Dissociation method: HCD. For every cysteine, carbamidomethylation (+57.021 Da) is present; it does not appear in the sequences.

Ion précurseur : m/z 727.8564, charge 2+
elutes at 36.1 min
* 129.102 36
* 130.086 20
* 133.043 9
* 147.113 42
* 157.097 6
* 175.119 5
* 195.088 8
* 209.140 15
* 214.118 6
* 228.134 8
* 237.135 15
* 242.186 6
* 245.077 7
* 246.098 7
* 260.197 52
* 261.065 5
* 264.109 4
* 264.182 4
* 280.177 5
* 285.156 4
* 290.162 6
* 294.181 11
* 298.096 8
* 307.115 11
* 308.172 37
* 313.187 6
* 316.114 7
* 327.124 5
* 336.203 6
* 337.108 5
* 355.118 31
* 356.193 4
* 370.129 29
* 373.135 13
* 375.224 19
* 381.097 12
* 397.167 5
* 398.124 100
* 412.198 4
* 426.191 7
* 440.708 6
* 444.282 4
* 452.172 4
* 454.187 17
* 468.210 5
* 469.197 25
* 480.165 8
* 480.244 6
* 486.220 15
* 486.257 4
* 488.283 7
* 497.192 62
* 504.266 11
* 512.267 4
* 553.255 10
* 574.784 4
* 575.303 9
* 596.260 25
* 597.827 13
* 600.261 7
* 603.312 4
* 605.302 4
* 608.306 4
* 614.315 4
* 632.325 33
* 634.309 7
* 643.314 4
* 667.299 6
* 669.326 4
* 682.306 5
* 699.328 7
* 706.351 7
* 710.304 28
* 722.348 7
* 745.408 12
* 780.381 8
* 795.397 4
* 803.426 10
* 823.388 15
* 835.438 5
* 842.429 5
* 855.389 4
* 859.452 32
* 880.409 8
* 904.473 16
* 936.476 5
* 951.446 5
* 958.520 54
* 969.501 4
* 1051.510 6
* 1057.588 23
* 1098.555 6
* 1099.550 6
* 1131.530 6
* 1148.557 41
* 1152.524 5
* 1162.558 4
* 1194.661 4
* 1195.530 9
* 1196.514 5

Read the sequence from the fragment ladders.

In neutral form, the 2+ precursor at m/z 727.8564 has a mass of 1453.698 Da.

We read the y series from the C-terminus, starting from water plus a proton (19.018):
y1 147.113: +128.095 = K
y2 260.197: +113.084 = L/I
y3 375.224: +115.027 = D
y4 504.266: +129.042 = E
y5 575.303: +71.037 = A
y6 632.325: +57.022 = G
y7 745.408: +113.083 = L/I
y8 859.452: +114.044 = N
y9 958.520: +99.068 = V
y10 1057.588: +99.068 = V
Step from the last y ion to MH+: 397.12 = a gap, left open

b ions, from the N-terminus, starting at a proton (1.007):
b ion 261.065: +260.058 = a gap, left open
b ion 398.124: +137.059 = H
b ion 497.192: +99.068 = V
b ion 596.260: +99.068 = V
b ion 710.304: +114.044 = N
b ion 823.388: +113.084 = L/I
b ion 880.409: +57.021 = G
b ion 951.446: +71.037 = A

What the steps support is (260.058 Da)HVVNLGAEDLK; they leave the rest open. L stands for leucine or isoleucine, which have the same mass.

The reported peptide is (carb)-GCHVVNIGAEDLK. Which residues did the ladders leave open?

260.058 Da is (carb)-GC(cam), whose residues add up to 260.058.
Its calculated mass is 1453.698 Da, and the precursor gives 1453.698.

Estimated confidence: confident
Marked peaks: 147.113 is y1 | 260.197 is y2 | 375.224 is y3 | 504.266 is y4 | 575.303 is y5 | 632.325 is y6 | 745.408 is y7 | 859.452 is y8 | 958.520 is y9 | 1057.588 is y10 | 597.827 is y11^2+ | 261.065 is b2 | 398.124 is b3 | 497.192 is b4 | 596.260 is b5 | 710.304 is b6 | 823.388 is b7 | 412.198 is b7^2+ | 880.409 is b8 | 440.708 is b8^2+ | 951.446 is b9 | 129.102 is y1-18 | 130.086 is y1-17 | 242.186 is y2-18 | 486.257 is y4-18 | 614.315 is y6-18 | 842.429 is y8-17 | 669.326 is y12-17^2+ | 370.129 is a3 | 469.197 is a4 | 682.306 is a6 | 795.397 is a7 | 209.140 is int(HV-28) | 214.118 is int(VN) | 228.134 is int(NI) | 237.135 is int(HV) | 245.077 is int(ED) | 285.156 is int(NIG) | 298.096 is int(CH) | 313.187 is int(VVN) | 316.114 is int(AED) | 336.203 is int(HVV) | 356.193 is int(NIGA) | 373.135 is int(GAED) | 397.167 is int(CHV) | 133.043 is C(cam) immonium